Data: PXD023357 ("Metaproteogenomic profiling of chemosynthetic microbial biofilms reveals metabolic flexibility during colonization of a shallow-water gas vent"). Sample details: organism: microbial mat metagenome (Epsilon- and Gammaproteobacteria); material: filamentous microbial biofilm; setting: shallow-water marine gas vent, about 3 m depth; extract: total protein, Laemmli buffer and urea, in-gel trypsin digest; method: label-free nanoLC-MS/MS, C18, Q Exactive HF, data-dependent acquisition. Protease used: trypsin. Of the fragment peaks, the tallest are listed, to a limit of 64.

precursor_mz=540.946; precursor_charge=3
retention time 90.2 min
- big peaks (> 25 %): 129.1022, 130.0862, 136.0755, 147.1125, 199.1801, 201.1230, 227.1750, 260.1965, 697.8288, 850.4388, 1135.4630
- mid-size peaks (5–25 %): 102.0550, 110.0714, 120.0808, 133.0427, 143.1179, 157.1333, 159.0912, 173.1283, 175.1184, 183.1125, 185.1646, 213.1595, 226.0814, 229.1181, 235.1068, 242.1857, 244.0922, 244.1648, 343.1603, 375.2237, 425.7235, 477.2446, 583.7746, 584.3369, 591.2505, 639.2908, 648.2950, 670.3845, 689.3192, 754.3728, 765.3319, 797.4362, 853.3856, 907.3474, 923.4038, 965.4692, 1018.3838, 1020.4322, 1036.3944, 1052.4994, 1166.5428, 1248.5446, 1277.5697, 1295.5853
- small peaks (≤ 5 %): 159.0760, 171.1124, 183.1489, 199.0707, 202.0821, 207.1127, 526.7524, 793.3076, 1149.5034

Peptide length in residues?
Length: 14 residues.

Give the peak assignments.
147.1125 (y1 +K), 260.1965 (y2 +L), 375.2237 (y3 +D), 850.4388 (y7), 425.7235 (y7(2+)), 965.4692 (y8 +D), 1052.4994 (y9 +S), 526.7524 (y9(2+)), 1166.5428 (y10 +N), 583.7746 (y10(2+)), 1295.5853 (y11 +E), 648.2950 (y11(2+)), 697.8288 (y12(2+) +V), 754.3728 (y13(2+) +L), 227.1750 (b2 +IL), 129.1022 (y1-H2O), 130.0862 (y1-NH3), 242.1857 (y2-H2O), 1277.5697 (y11-H2O), 639.2908 (y11-H2O(2+)), 689.3192 (y12-NH3(2+)), 199.1801 (a2), 185.1646 (internal LV-CO), 201.1230 (internal VE-CO), 202.0821 (internal NS), 213.1595 (internal LV), 226.0814 (internal EN-H2O), 229.1181 (internal VE), 244.0922 (internal EN), 343.1603 (internal VEN), 102.0550 (E immonium), 120.0808 (F immonium)

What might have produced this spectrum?
ILVENSDGFRDDLK, firm

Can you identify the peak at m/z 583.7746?
The peak at m/z 583.7746 belongs to y10(2+), i.e. the last 10 residues (NSDGFRDDLK), charge 2+.